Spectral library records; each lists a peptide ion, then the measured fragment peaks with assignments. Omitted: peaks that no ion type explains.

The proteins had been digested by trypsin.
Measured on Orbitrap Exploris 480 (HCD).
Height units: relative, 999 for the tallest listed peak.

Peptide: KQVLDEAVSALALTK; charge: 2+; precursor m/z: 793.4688
BEGIN PEAKS
{129.103, 999} (y1-H2O)
{147.114, 232} (y1)
{200.141, 122} (internal-QV-CO)
{228.136, 183} (internal-QV)
{239.152, 337} (b2-H2O)
{240.135, 403} (b2-NH3)
{248.162, 532} (y2)
{257.162, 248} (b2)
{338.221, 135} (b3-H2O)
{356.232, 467} (b3)
{361.247, 329} (y3)
{432.284, 343} (y4)
{469.315, 254} (b4)
{512.280, 267} (b10-H2O^2+)
{545.367, 141} (y5)
{577.830, 177} (b11^2+)
{584.342, 260} (b5)
{613.344, 160} (b12^2+)
{616.406, 138} (y6)
{703.440, 489} (y7)
{713.383, 148} (b6)
{720.413, 221} (b14^2+)
{784.957, 381} (prec-NH3^2+)
{802.508, 280} (y8)
{873.544, 369} (y9)
{883.496, 243} (b8)
{1002.595, 406} (y10)
{1041.567, 331} (b10)
{1117.618, 791} (y11)
{1154.647, 204} (b11)
{1225.685, 417} (b12)
{1230.704, 887} (y12)
{1329.772, 927} (y13)
{1338.780, 183} (b13)
{1440.819, 144} (y14-NH3)
{1457.837, 232} (y14)
END PEAKS
Confidence in the match: 99%